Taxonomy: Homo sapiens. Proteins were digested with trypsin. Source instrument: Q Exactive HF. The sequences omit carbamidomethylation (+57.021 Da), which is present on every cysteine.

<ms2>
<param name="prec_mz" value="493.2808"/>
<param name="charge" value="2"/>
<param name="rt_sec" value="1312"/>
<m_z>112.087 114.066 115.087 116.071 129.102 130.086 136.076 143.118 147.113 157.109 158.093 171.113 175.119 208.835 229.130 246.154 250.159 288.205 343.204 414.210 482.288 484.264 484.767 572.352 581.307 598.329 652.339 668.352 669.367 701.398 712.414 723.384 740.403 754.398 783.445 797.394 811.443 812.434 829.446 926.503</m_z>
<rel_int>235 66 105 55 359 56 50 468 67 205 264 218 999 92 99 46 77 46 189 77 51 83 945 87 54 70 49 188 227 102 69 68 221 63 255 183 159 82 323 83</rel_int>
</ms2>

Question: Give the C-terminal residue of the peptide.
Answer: That is arginine (R).

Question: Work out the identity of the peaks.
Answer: 175.12 is y1 | 246.15 is y2 | 572.35 is y6 | 701.40 is y7 | 829.45 is y8 | 414.21 is b3 | 598.33 is b5 | 669.37 is b6 | 740.40 is b7 | 811.44 is b8 | 157.11 is y1-H2O | 158.09 is y1-NH3 | 229.13 is y2-NH3 | 812.43 is y8-NH3 | 581.31 is b5-NH3 | 652.34 is b6-NH3 | 723.38 is b7-NH3 | 712.41 is a7 | 783.45 is a8 | 484.77 is precursor-NH3++ | 112.09 is imm(R-NH3)

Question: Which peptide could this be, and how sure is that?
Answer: RQEALAAAR [secure]